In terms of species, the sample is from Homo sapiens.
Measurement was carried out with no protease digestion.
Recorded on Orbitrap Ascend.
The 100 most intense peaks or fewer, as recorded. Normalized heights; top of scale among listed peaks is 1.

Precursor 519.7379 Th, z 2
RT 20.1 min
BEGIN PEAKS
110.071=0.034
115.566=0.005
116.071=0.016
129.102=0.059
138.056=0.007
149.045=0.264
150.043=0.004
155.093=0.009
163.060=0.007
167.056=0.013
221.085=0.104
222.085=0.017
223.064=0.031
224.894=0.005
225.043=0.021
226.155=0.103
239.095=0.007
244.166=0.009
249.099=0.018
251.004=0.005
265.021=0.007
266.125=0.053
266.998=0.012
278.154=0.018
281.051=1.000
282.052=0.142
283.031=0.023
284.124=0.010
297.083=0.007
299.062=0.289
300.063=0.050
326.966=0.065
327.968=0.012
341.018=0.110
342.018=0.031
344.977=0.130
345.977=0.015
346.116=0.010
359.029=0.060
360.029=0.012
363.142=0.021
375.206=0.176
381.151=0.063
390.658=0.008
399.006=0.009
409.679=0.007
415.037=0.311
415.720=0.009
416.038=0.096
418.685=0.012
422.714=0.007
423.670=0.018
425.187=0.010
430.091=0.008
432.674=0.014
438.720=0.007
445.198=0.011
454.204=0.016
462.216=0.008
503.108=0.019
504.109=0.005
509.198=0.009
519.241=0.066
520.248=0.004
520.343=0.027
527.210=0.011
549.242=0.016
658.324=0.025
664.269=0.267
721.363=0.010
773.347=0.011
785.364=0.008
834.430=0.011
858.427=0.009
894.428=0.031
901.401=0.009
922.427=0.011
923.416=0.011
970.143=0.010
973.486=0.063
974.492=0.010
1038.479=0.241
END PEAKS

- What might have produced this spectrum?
  HQDPADPKM
Confidence: 0.99

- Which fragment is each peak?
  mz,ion
278.154,y2
375.206,y3
658.324,y6
773.347,y7
901.401,y8
266.125,b2
381.151,b3
549.242,b5
664.269,b6
249.099,b2-NH3
363.142,b3-H2O
110.071,immonium H

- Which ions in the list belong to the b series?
  b2, b3, b5 and b6.

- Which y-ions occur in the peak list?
  y2, y3, y6, y7 and y8.

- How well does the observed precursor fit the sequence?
  Against the calculated m/z of 519.7373, the error is +1.2 ppm.